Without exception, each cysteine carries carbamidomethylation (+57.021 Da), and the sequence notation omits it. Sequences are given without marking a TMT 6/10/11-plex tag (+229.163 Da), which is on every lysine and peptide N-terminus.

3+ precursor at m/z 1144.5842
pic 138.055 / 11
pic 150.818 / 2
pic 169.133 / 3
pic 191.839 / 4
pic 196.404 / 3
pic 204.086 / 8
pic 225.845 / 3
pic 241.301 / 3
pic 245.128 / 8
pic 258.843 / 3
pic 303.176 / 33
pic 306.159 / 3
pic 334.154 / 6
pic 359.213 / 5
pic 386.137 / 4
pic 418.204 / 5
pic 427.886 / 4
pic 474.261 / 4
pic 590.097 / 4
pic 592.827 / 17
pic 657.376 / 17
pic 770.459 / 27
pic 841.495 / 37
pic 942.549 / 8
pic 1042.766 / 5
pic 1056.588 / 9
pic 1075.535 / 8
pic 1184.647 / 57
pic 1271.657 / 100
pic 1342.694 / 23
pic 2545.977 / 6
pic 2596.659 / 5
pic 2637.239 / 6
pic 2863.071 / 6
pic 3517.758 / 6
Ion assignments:
303.18,y(2)
418.20,y(3)
1075.54,y(9)
1271.66,y(11)
1342.69,y(12)
359.21,b(1)
657.38,b(4)
770.46,b(5)
841.50,b(6)
942.55,b(7)
1056.59,b(8)
1184.65,b(9)
245.13,internal PF
306.16,internal FW-CO
334.15,internal FW
Peptide call: ELQGLATNQPFFWEAQAPVSTVEQLDQR - fairly high, 90%
Modifications: only the fixed ones
Theoretical neutral mass: 3430.7360 Da
Share of listed intensity explained: 77%
Bond coverage: 12 of 27
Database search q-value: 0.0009
Protein: Probable ATP-dependent RNA helicase DDX49 (DDX49, Q9Y6V7)
Residues: 195-222
Organism: Homo sapiens
Order taken from the database: L2-G4, P10-Q16, P18-V19, S20-L25, Q27-R28

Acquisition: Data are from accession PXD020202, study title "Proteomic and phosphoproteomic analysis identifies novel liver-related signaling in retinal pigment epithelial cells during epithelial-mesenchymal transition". In terms of species, the sample is from Homo sapiens. The sample: strain: hiPSC-derived retinal pigment epithelium (from IMR-90 fibroblast iPSCs); material: cells. The proteins underwent trypsin digestion. Mass spectrometer: Q Exactive. Fragment m/z values are singly charged equivalents where a charge could be assigned, and as recorded otherwise.